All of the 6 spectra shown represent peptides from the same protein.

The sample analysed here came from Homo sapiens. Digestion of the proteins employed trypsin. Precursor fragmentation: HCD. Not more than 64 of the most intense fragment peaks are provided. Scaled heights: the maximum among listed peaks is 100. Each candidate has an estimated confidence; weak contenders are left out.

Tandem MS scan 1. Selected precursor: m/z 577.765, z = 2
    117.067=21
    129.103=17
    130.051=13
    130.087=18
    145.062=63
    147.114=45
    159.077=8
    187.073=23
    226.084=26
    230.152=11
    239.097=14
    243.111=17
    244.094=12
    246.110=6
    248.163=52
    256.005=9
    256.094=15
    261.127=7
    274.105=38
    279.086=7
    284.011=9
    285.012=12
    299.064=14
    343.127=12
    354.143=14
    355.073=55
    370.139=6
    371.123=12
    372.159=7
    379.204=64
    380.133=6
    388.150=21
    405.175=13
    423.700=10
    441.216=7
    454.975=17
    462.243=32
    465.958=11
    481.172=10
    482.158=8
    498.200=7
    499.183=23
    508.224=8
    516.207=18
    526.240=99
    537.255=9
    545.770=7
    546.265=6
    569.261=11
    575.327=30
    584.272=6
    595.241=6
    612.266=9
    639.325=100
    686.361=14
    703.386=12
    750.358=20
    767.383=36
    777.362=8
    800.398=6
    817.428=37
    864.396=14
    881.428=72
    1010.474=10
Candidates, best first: {"SGENQIM[+15.9949]MTK": "high", "SGENQIMM[+15.9949]TK": "very low"}
These differ only in where the modification sits.
Peak labels for the leading candidate: y1 = 147.114 | y2 = 248.163 | y3 = 379.204 | y4 = 526.240 | y5 = 639.325 | y6 = 767.383 | y7 = 881.428 | y7²⁺ = 441.216 | y8 = 1010.474 | b2 = 145.062 | b3 = 274.105 | b4 = 388.150 | b5 = 516.207 | y1-H2O = 129.103 | y1-NH3 = 130.087 | y2-H2O = 230.152 | y4-CH4SO = 462.243 | y5-CH4SO = 575.327 | y6-CH4SO = 703.386 | y6-NH3 = 750.358 | y7-CH4SO = 817.428 | y7-NH3 = 864.396 | b3-H2O = 256.094 | b4-H2O = 370.139 | b4-NH3 = 371.123 | b5-H2O = 498.200 | b5-NH3 = 499.183 | b6-NH3 = 612.266 | a2 = 117.067 | a3 = 246.110 | parent-CH4SO²⁺ = 545.770 | internal GE-CO = 159.077 | internal GE = 187.073 | internal EN-H2O = 226.084 | internal NQ = 243.111 | internal EN = 244.094 | internal IM[+15.9949] = 261.127 | internal M[+15.9949]M = 279.086 | internal M[+15.9949]MT = 380.133

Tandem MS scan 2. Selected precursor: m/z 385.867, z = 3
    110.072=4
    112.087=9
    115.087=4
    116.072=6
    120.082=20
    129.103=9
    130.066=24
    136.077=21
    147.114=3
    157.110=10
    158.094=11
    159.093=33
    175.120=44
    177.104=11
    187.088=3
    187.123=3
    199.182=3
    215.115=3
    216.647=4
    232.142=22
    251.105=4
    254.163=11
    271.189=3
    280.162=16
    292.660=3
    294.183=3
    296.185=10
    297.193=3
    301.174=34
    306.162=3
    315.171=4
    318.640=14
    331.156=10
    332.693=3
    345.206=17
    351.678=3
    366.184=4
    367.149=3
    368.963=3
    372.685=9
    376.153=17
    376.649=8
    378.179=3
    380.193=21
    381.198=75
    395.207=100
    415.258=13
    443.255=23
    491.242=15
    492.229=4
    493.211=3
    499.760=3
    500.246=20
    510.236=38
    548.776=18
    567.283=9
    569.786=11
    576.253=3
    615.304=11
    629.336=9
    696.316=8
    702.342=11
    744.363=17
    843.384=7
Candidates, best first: {"RRFWDYGR": "very high"}
Peak labels: y1 = 175.120 | y2 = 232.142 | y3 = 395.207 | y4 = 510.236 | y5 = 696.316 | y6 = 843.384 | y7²⁺ = 500.246 | b2²⁺ = 157.110 | b5²⁺ = 381.198 | b7²⁺ = 491.242 | y1-NH3 = 158.094 | y2-NH3 = 215.115 | y3-NH3 = 378.179 | y4-H2O = 492.229 | y4-NH3 = 493.211 | b2-NH3 = 296.185 | b3-NH3 = 443.255 | b4-NH3 = 629.336 | b4-NH3²⁺ = 315.171 | b5-NH3 = 744.363 | b5-NH3²⁺ = 372.685 | parent-NH3³⁺ = 380.193 | Imm-R-NH3 = 112.087 | Imm-F = 120.082 | Imm-Y = 136.077 | Imm-W = 159.093

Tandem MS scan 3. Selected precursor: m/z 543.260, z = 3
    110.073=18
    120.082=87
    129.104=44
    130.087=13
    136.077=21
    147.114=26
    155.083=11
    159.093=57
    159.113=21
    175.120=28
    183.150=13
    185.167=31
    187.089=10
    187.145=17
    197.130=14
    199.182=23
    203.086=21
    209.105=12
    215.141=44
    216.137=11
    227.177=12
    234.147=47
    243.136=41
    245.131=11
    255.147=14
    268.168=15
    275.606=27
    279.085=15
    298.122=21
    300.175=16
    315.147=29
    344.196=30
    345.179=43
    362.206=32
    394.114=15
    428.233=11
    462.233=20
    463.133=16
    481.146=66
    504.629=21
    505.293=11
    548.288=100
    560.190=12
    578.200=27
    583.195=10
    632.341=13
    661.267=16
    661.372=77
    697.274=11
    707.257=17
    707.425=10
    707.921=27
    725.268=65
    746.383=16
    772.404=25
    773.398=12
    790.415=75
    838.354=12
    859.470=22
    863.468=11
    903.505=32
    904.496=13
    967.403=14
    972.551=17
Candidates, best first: {"M[+15.9949]MDSPFLELWQSK": "high", "MM[+15.9949]DSPFLELWQSK": "very low"}
These differ only in where the modification sits.
Peak labels for the leading candidate: y1 = 147.114 | y2 = 234.147 | y3 = 362.206 | y4 = 548.288 | y5 = 661.372 | y6 = 790.415 | y7 = 903.505 | b2 = 279.085 | b3 = 394.114 | b4 = 481.146 | b5 = 578.200 | b6 = 725.268 | b7 = 838.354 | b8 = 967.403 | y1-H2O = 129.104 | y1-NH3 = 130.087 | y2-H2O = 216.137 | y3-H2O = 344.196 | y3-NH3 = 345.179 | y6-H2O = 772.404 | b4-H2O = 463.133 | b5-H2O = 560.190 | b6-CH4SO = 661.267 | b6-H2O = 707.257 | a6 = 697.274 | internal LE-CO = 215.141 | internal LE = 243.136 | internal PF = 245.131 | internal LW = 300.175 | internal WQ = 315.147 | internal LWQ = 428.233 | Imm-F = 120.082 | Imm-W = 159.093

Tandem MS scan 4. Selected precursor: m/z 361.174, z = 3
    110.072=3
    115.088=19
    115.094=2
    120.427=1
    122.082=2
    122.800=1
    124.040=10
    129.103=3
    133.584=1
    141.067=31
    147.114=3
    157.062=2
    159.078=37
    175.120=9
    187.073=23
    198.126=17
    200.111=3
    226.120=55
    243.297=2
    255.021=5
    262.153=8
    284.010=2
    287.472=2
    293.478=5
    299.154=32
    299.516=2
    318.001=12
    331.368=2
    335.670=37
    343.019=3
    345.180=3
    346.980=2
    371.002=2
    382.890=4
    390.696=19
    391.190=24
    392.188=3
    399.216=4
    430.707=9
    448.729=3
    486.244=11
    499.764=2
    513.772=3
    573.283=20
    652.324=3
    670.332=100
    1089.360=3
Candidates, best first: {"GEPQPSSHSR": "very high"}
Peak labels: y1 = 175.120 | y2 = 262.153 | y3 = 399.216 | y3²⁺ = 200.111 | y4 = 486.244 | y5 = 573.283 | y6 = 670.332 | y6²⁺ = 335.670 | y8³⁺ = 299.154 | b2 = 187.073 | y6-H2O = 652.324 | y7-H2O²⁺ = 390.696 | y7-NH3²⁺ = 391.190 | a2 = 159.078 | internal PQ-CO = 198.126 | internal PQ = 226.120 | Imm-H = 110.072

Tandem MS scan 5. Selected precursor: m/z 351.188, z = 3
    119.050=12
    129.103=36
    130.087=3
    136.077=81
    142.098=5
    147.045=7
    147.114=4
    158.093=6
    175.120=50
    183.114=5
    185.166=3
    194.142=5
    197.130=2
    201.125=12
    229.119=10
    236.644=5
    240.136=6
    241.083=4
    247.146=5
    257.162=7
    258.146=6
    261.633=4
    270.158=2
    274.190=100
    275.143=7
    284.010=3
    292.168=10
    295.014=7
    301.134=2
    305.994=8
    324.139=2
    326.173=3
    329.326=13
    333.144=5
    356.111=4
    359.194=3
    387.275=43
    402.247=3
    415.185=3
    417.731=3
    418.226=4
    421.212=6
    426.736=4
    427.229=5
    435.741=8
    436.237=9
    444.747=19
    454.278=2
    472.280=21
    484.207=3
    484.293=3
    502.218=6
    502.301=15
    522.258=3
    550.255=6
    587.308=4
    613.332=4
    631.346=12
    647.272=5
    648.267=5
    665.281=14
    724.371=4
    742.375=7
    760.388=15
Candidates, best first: {"YKEEN[+0.9840]LVR": "very high"}
Peak labels: y1 = 175.120 | y2 = 274.190 | y3 = 387.275 | y3²⁺ = 194.142 | y4 = 502.301 | y5 = 631.346 | y6 = 760.388 | y7²⁺ = 444.747 | b2 = 292.168 | b3 = 421.212 | b4 = 550.255 | b5 = 665.281 | b5²⁺ = 333.144 | y1-NH3 = 158.093 | y2-NH3 = 257.162 | y4-H2O = 484.293 | y5-H2O = 613.332 | y6-H2O = 742.375 | y7-H2O²⁺ = 435.741 | y7-NH3²⁺ = 436.237 | b2-NH3 = 275.143 | b5-H2O = 647.272 | b5-H2O²⁺ = 324.139 | a4 = 522.258 | internal N[+0.9840]L-CO = 201.125 | internal N[+0.9840]L = 229.119 | internal KE-H2O = 240.136 | internal KE = 258.146 | internal KEEN[+0.9840] = 502.218 | Imm-Y = 136.077

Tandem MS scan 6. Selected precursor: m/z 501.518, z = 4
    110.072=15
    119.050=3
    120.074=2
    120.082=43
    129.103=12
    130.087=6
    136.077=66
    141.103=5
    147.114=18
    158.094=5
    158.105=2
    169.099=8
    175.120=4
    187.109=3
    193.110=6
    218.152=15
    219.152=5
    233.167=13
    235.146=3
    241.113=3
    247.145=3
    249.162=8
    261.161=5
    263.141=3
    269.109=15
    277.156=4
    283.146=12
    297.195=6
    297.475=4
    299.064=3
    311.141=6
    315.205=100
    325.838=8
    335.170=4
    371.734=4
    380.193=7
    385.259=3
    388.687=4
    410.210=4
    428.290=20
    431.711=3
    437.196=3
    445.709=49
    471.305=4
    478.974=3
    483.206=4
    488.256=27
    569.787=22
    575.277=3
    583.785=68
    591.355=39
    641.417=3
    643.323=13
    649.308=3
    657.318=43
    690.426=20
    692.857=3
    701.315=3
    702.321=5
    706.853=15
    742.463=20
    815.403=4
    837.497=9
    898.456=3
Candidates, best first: {"HMVDRHNLYFVYLPAK": "very high"}
Peak labels: y1 = 147.114 | y2 = 218.152 | y3 = 315.205 | y3²⁺ = 158.105 | y4 = 428.290 | y5 = 591.355 | y6 = 690.426 | y7 = 837.497 | b2 = 269.109 | b4 = 483.206 | b6²⁺ = 388.687 | b7²⁺ = 445.709 | b7³⁺ = 297.475 | b8³⁺ = 335.170 | b9²⁺ = 583.785 | b10²⁺ = 657.318 | b11²⁺ = 706.853 | y1-H2O = 129.103 | y1-NH3 = 130.087 | y3-H2O = 297.195 | b7-NH3²⁺ = 437.196 | b9-NH3²⁺ = 575.277 | a2 = 241.113 | internal PA-CO = 141.103 | internal PA = 169.099 | internal FV-CO = 219.152 | internal VY-CO = 235.146 | internal FV = 247.145 | internal LY-CO = 249.162 | internal VY = 263.141 | internal LY = 277.156 | internal YF-CO = 283.146 | internal YF = 311.141 | internal YFV = 410.210 | Imm-H = 110.072 | Imm-F = 120.082 | Imm-Y = 136.077

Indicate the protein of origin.
Mechanosensitive cation channel TMEM63A (TMEM63A, O94886).

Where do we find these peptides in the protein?
MMDSPFLELWQSK (1-13), RRFWDYGR (73-80), YKEENLVR (220-227), GEPQPSSHSR (379-388), SGENQIMMTK (496-505), HMVDRHNLYFVYLPAK (643-658).

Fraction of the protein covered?
65 of the 807 residues, or 8%.